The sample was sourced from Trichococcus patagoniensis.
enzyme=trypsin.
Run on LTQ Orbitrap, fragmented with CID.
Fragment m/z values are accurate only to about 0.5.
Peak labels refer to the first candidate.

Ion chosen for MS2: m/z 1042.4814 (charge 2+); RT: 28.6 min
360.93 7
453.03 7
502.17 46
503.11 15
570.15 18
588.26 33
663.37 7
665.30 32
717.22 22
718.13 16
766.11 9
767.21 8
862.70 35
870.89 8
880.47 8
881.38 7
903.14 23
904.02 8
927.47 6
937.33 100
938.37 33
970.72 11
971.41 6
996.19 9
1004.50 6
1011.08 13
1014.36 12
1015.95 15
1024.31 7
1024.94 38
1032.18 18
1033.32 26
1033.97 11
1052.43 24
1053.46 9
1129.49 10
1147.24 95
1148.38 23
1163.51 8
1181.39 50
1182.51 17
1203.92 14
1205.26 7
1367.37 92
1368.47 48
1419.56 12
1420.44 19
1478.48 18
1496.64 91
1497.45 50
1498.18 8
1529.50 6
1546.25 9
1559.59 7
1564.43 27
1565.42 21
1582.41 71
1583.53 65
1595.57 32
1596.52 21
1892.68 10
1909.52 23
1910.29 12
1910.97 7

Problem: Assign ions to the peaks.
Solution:
* 502.17 = y4+
* 665.30 = y5+ +Y
* 766.11 = y6+ +T
* 880.47 = y7+ +N
* 937.33 = y8+ +G
* 1052.43 = y9+ +D
* 1181.39 = y10+ +E
* 1367.37 = y11+ +W
* 1496.64 = y12+ +E
* 1595.57 = y13+ +V
* 862.70 = y14++ +K
* 970.72 = y16++ +SE
* 360.93 = b4+
* 588.26 = b6+ +KV
* 717.22 = b7+ +E
* 903.14 = b8+ +W
* 1032.18 = b9+ +E
* 1147.24 = b10+ +D
* 1419.56 = b13+ +GNT
* 1582.41 = b14+ +Y
* 1909.52 = b17+ +PMV
* 1163.51 = y10-H2O+
* 1478.48 = y12-H2O+
* 570.15 = b6-H2O+
* 1014.36 = b9-H2O+
* 1129.49 = b10-H2O+
* 1564.43 = b14-H2O+
* 1892.68 = b17-NH3+
* 1004.50 = a9+
* 1033.32 = parent-H2O++
* 503.11 = y4+ iso1
* 904.02 = b8+ iso1
* 938.37 = y8+ iso1
* 1053.46 = y9+ iso1
* 1148.38 = b10+ iso1
* 1182.51 = y10+ iso1
* 1368.47 = y11+ iso1
* 1497.45 = y12+ iso1
* 1565.42 = b14-H2O+ iso1
* 1583.53 = b14+ iso1
* 1596.52 = y13+ iso1

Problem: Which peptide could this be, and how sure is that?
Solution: GSSEKVEWEDGNTYPMVR 0.99

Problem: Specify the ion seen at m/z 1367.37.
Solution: Ion: y11+. m/z: 1367.37. Corresponds to the last 11 residues (WEDGNTYPMVR), charge 1+.

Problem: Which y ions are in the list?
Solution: y4, y5, y6, y7, y8, y9, y10, y11, y12, y13, y14 and y16.

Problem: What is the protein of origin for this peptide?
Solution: Large ribosomal subunit protein bL31B (rpmE2, A0A2T5IF26), residues 30 to 47.

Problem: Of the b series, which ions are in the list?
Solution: b4, b6, b7, b8, b9, b10, b13, b14 and b17.